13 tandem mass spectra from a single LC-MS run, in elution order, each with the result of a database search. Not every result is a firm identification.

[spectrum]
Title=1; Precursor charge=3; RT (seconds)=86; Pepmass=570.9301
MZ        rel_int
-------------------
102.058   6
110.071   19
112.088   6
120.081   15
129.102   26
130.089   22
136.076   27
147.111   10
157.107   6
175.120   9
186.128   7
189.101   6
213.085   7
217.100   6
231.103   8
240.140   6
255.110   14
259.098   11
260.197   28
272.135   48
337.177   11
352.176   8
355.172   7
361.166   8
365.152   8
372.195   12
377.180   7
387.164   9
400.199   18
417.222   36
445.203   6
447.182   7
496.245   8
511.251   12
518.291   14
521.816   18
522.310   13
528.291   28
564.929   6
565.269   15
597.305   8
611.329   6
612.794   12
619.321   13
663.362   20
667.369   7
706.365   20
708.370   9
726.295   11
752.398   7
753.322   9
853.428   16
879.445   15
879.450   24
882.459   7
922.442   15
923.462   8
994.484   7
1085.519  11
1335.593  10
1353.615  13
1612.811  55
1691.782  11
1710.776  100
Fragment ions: 112.088 (imm(R-17)), 120.081 (imm(F)), 129.102 (y1-18), 130.089 (y1-17), 136.076 (imm(Y)), 147.111 (y1), 255.110 (b2-17), 260.197 (y2), 272.135 (b2), 337.177 (b5-18^2), 372.195 (a3), 400.199 (b3), 518.291 (y4), 528.291 (b4), 564.929 (parent-18^3), 612.794 (b10-98^2), 619.321 (y5), 706.365 (y6), 726.295 (b11^2), 853.428 (y7), 922.442 (y8-98), 994.484 (b8-98), 1085.519 (y9-98), 1353.615 (b11-98), 1710.776 (parent)
Possible identities:
1. RDQKYS(ph)FSTEELK (prob. 0.98)

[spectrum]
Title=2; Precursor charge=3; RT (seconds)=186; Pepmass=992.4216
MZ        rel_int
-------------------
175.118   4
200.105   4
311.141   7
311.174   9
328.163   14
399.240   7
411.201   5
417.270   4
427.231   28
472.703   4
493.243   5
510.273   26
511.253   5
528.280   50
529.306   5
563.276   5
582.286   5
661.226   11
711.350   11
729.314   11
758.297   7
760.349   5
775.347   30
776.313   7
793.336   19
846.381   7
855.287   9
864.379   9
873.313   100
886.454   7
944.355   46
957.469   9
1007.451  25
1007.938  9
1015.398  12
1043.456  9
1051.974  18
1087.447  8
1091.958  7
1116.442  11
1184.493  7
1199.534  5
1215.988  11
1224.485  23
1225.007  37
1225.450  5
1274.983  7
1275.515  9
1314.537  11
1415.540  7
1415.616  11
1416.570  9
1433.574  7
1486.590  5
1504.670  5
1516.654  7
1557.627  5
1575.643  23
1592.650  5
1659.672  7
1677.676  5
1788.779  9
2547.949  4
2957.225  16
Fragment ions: 175.118 (y1), 200.105 (b2), 311.141 (b3-17), 328.163 (b3), 427.231 (b4), 510.273 (b5-18), 511.253 (b5-17), 528.280 (b5), 661.226 (y5), 775.347 (y7-98), 846.381 (y8-98), 873.313 (y7), 886.454 (b9), 944.355 (y8), 957.469 (b10), 1015.398 (y9), 1116.442 (y10), 1215.988 (y25-17^2), 1224.485 (y25^2), 1788.779 (b19)
Possible identities:
1. AQQVTPGFGAGGNAQDDSSATAAPDS(ph)M(ox)TAR (prob. 0.55)
2. AQQVTPGFGAGGNAQDDSSATAAPDSM(ox)T(ph)AR (prob. 0.35)
The peaks do not settle the modification site.

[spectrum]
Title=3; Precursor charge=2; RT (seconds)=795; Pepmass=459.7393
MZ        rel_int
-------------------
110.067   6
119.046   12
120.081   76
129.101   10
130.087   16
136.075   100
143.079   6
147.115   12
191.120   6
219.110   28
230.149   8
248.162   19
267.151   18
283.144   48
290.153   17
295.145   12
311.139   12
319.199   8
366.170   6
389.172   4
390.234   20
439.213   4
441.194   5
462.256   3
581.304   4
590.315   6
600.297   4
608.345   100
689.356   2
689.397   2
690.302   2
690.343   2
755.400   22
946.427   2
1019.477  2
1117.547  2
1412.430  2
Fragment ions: 120.081 (imm(F)), 130.087 (y1-17), 136.075 (imm(Y)), 147.115 (y1), 230.149 (y2-18), 248.162 (y2), 267.151 (int(FF-28)), 283.144 (a2), 290.153 (int(FAA)), 295.145 (int(FF)), 311.139 (b2), 319.199 (y3), 390.234 (y4), 608.345 (y6), 755.400 (y7)
Possible identities:
1. YFFAAATK (prob. 0.99)

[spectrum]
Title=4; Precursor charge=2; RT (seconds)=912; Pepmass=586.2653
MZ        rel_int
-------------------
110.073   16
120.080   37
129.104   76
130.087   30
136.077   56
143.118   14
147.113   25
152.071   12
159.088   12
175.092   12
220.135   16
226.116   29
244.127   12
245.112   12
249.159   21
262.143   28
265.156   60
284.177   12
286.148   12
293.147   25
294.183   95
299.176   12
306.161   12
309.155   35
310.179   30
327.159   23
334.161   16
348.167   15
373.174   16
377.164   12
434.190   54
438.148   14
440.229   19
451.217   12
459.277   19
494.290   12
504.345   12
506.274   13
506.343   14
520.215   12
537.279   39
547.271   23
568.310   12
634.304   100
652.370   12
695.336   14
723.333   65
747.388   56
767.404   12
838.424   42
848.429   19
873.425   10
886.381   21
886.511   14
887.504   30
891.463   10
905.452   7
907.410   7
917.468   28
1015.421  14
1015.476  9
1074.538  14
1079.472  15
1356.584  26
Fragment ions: 129.104 (a2), 130.087 (y1-17), 147.113 (y1), 226.116 (b3-98), 244.127 (y2-18), 245.112 (y2-17), 262.143 (y2), 373.174 (int(SLGD)), 377.164 (y3), 434.190 (y4), 520.215 (b5-18), 537.279 (parent-98^2), 547.271 (y5), 634.304 (y6), 747.388 (y7), 848.429 (y8), 917.468 (y9-98), 1015.421 (y9)
Possible identities:
1. GVS(ph)TISLGDDK (prob. 0.99)

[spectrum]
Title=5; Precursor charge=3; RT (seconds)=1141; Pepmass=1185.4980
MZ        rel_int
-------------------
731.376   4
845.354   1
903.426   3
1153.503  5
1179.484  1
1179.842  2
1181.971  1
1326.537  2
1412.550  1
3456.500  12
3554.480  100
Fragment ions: 731.376 (y9), 845.354 (b7), 903.426 (y11), 1153.503 (b11-98), 1179.484 (parent-18^3), 1326.537 (b24^2), 1412.550 (b26^2), 3554.480 (parent)
Possible identities:
1. (ac)-AEDTETRPAS(ph)AGAEEREEGEIADDGDGSAAAAAGR (prob. 0.55)

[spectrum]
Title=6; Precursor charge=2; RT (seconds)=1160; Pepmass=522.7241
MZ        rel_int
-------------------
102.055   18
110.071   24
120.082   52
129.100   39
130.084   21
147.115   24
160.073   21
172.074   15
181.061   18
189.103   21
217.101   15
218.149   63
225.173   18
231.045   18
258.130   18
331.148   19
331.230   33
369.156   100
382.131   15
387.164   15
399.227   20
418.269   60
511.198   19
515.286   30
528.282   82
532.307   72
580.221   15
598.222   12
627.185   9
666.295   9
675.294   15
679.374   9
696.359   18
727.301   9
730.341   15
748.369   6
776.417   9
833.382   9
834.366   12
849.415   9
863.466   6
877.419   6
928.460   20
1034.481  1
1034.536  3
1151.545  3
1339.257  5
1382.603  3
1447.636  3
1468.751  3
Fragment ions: 120.082 (imm(F)), 129.100 (y1-18), 130.084 (y1-17), 147.115 (y1), 181.061 (b2-98), 218.149 (y2), 331.230 (y3), 418.269 (y4), 515.286 (y5-17), 532.307 (y5), 627.185 (b5), 679.374 (y6)
Possible identities:
1. (pyro)-QS(ph)SFNSLAK (prob. 0.75)
2. (pyro)-QSS(ph)FNSLAK (prob. 0.20)
The peaks do not settle the modification site.

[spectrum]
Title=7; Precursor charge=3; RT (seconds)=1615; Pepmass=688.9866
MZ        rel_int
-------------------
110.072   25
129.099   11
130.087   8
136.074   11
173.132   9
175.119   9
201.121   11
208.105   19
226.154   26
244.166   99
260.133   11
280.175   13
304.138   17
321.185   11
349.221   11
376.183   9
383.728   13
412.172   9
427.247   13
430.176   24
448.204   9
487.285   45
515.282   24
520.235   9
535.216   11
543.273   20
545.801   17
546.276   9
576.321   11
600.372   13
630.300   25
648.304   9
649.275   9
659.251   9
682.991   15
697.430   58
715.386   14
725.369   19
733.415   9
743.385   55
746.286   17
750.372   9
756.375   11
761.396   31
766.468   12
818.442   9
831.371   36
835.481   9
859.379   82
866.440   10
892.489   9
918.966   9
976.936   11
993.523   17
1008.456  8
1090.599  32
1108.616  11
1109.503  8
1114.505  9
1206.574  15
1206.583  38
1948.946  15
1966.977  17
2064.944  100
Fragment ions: 110.072 (imm(H)), 130.087 (y1-17), 173.132 (a2), 201.121 (b2), 226.154 (y2-18), 244.166 (y2), 349.221 (y7^2), 383.728 (y8-98^2), 427.247 (y9-98^2), 487.285 (y5), 520.235 (b10-18^2), 600.372 (y6), 648.304 (b7-98), 682.991 (parent-18^3), 697.430 (y7), 746.286 (b7), 761.396 (b8-98), 831.371 (a8), 859.379 (b8), 1008.456 (y10), 1108.616 (y12-98), 1109.503 (y11), 1114.505 (b11), 1206.574 (y12), 2064.944 (parent)
Possible identities:
1. LSSS(ph)PHGIPTGSS(ph)PIGSVPK (prob. 0.65)
2. LSS(ph)SPHGIPTGSS(ph)PIGSVPK (prob. 0.15)
3. LSSS(ph)PHGIPTGS(ph)SPIGSVPK (prob. 0.05)
The peaks do not settle the modification site.

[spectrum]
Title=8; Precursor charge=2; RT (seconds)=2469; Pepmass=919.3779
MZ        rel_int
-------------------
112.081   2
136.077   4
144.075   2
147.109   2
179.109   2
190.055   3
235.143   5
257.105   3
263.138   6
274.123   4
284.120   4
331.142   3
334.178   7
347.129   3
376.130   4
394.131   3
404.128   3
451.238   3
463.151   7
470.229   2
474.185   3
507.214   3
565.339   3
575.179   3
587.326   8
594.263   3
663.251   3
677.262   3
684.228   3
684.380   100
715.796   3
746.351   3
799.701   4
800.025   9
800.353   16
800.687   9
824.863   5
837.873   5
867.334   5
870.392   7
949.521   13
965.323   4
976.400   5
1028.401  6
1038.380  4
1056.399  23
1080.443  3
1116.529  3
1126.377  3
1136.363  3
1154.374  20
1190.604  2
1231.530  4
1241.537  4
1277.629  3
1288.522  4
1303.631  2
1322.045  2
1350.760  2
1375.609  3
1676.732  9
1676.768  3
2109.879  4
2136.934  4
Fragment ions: 190.055 (b1), 463.151 (b4), 587.326 (y5), 684.380 (y6), 824.863 (y16^2), 870.392 (parent-98^2), 949.521 (y9), 1056.399 (b11-98), 1116.529 (y10), 1126.377 (a11), 1136.363 (b11-18), 1154.374 (b11), 1190.604 (y12-98), 1231.530 (y11), 1277.629 (y13-98), 1375.609 (y13)
Possible identities:
1. (ac)-M(ox)EGSSGDS(ph)PPAPPPAFR (prob. 0.99)

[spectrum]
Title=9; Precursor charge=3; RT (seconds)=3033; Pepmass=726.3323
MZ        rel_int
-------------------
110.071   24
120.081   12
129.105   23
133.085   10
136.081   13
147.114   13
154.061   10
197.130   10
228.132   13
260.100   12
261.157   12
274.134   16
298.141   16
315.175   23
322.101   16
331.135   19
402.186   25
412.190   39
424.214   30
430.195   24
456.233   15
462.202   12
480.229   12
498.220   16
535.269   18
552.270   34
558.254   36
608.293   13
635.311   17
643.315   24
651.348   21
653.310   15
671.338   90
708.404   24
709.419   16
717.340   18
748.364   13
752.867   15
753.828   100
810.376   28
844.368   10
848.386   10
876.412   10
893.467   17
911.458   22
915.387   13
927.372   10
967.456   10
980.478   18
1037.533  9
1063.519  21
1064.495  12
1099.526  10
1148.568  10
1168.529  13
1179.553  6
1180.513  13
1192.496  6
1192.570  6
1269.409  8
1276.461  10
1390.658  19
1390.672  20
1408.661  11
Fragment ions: 147.114 (y1), 261.157 (y2), 412.190 (b5-18), 424.214 (y3), 430.195 (b5), 456.233 (y7^2), 552.270 (y4), 558.254 (b6), 651.348 (y5), 671.338 (b7), 753.828 (y12^2), 810.376 (y13^2), 911.458 (y7), 967.456 (y16^2), 980.478 (b10-18), 1099.526 (b11), 1168.529 (b12-98), 1408.661 (y12-98)
Possible identities:
1. AGDSVQLPTETS(ph)PYVQYNK (prob. 0.95)

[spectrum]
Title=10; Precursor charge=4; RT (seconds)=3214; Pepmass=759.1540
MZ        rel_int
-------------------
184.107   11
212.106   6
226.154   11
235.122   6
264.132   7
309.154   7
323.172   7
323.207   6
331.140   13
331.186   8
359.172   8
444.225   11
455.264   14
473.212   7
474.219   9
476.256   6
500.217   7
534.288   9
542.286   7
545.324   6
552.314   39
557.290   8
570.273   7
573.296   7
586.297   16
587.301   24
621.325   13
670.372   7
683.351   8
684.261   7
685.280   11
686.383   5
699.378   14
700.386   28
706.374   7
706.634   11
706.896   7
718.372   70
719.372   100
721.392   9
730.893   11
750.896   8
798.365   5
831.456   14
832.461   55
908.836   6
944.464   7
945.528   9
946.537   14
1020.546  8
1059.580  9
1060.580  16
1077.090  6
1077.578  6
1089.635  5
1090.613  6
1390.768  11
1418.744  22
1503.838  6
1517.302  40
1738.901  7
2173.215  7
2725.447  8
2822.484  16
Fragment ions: 184.107 (a2), 212.106 (b2), 309.154 (b3), 323.172 (int(PPGA)), 323.207 (int(PPK)), 455.264 (y4), 552.314 (y5), 621.325 (y6-98), 718.372 (y19^3), 944.464 (y8), 1020.546 (y18^2), 1077.090 (y19^2), 1517.302 (parent^2), 1738.901 (y15), 2725.447 (y25), 2822.484 (y26)
Possible identities:
1. NPPPGAPHLIVTTPEIEGLRPKS(ph)PPPKN (prob. 0.85)

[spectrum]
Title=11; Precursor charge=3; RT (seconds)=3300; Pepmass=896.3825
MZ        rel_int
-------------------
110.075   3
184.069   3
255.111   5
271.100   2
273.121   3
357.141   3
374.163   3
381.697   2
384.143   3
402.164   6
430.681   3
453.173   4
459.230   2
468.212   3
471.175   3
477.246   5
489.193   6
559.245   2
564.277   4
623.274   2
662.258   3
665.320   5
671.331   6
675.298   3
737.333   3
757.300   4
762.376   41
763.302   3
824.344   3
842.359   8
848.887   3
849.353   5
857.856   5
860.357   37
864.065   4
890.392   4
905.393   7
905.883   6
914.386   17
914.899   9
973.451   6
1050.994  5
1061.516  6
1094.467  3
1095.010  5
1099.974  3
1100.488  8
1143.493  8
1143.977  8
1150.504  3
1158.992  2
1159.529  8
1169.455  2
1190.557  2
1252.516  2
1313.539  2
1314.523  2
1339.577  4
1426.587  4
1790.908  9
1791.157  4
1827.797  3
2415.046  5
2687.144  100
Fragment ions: 184.069 (b3-18), 255.111 (b4-18), 273.121 (b4), 381.697 (y8-98^2), 402.164 (b5), 430.681 (y8^2), 471.175 (b6-18), 477.246 (y5-98), 489.193 (b6), 564.277 (y6-98), 662.258 (y6), 665.320 (y7-98), 762.376 (y8-98), 763.302 (y7), 842.359 (y8-18), 849.353 (b17-17^2), 857.856 (b17^2), 860.357 (y8), 890.392 (parent-18^3), 905.393 (b18-18^2), 905.883 (b18-17^2), 914.386 (b18^2), 973.451 (y9), 1050.994 (y20-98^2), 1061.516 (y11-98), 1099.974 (y20^2), 1143.493 (y21^2), 1190.557 (y12-98), 1252.516 (b13), 1827.797 (b18), 2415.046 (y22), 2687.144 (parent)
Possible identities:
1. GGSAESPDSVHNNFEDALPTSGS(ph)FGK (prob. 0.80)
2. GGSAESPDSVHNNFEDALPTS(ph)GSFGK (prob. 0.10)
The peaks do not settle the modification site.

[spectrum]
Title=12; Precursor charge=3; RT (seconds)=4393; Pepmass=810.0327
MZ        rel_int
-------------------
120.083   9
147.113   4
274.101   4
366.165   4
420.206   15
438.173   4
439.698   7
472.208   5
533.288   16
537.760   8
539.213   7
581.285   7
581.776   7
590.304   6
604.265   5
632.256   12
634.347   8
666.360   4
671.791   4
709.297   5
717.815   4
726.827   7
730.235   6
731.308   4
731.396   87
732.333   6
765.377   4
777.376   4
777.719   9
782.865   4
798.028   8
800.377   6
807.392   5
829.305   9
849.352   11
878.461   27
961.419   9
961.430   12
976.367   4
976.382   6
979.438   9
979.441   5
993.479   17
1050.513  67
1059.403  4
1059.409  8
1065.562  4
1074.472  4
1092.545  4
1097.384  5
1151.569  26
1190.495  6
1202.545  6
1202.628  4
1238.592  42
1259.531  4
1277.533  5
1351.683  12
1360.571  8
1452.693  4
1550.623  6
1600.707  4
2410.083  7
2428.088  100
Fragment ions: 120.083 (imm(F)), 147.113 (y1), 366.165 (b8-98^2), 420.206 (y4), 438.173 (b5-98), 439.698 (b9-98^2), 533.288 (y5), 539.213 (b10^2), 632.256 (b7-98), 634.347 (y6), 709.297 (b14-18^2), 726.827 (b15-98^2), 730.235 (b7), 731.308 (b8-98), 731.396 (y7), 777.376 (parent-98^3), 800.377 (b16-98^2), 829.305 (b8), 849.352 (b16^2), 878.461 (y8), 976.367 (b9), 979.438 (b10-98), 993.479 (y9), 1050.513 (y10), 1059.403 (b10-18), 1151.569 (y11), 1190.495 (b11), 1238.592 (y12), 1259.531 (b12-18), 1277.533 (b12), 1351.683 (y13), 1360.571 (b13-18), 1452.693 (y14), 1550.623 (b15), 2428.088 (parent)
Possible identities:
1. SGSS(ph)HGHVFTLSTGDFPTLGSEK (prob. 0.55)
2. SGS(ph)SHGHVFTLSTGDFPTLGSEK (prob. 0.40)
The peaks do not settle the modification site.

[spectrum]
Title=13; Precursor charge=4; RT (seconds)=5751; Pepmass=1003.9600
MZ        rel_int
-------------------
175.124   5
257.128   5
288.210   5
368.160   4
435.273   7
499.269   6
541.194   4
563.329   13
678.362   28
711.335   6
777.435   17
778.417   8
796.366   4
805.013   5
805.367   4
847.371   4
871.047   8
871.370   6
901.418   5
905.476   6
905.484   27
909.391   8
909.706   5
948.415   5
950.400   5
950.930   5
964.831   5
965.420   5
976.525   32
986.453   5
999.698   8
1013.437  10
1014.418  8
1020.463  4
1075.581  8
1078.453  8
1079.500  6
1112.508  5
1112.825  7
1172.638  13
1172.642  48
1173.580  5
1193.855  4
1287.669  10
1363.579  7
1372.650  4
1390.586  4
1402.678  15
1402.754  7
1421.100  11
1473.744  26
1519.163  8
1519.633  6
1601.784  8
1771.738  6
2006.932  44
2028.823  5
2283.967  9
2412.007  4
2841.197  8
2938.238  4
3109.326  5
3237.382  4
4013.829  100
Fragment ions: 257.128 (int(QQ)), 435.273 (y3), 499.269 (b5-98), 563.329 (y4), 678.362 (y5), 711.335 (b7-98), 777.435 (y6), 847.371 (b22^3), 871.047 (b23^3), 901.418 (b17-98^2), 905.484 (y7), 909.391 (b24^3), 950.400 (b17^2), 965.420 (b18-98^2), 976.525 (y8), 999.698 (parent-17^4), 1014.418 (b18^2), 1075.581 (y9), 1078.453 (b19^2), 1112.508 (b30^3), 1172.642 (y10), 1287.669 (y11), 1363.579 (b24^2), 1402.678 (y12), 1421.100 (b25^2), 1473.744 (y13), 1519.163 (b27^2), 1601.784 (y14), 1771.738 (b16), 2283.967 (b20), 2412.007 (b21), 2841.197 (b25), 2938.238 (b26)
Possible identities:
1. RVSSS(ph)PDLADDHQPDAQQQQQQADDPVAQVDQFLR (prob. 0.65)
2. RVSS(ph)SPDLADDHQPDAQQQQQQADDPVAQVDQFLR (prob. 0.15)
3. RVS(ph)SSPDLADDHQPDAQQQQQQADDPVAQVDQFLR (prob. 0.15)
The peaks do not settle the modification site.

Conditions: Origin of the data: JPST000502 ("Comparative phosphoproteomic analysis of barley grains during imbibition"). Conditions of this sample: organism: Hordeum vulgare; strain: Golden Promise; material: embryo; extract: phosphopeptide enrichment (HAMMOC, titania). The peptides come from proteins digested with trypsin. Instrument for these spectra: TripleTOF 5600.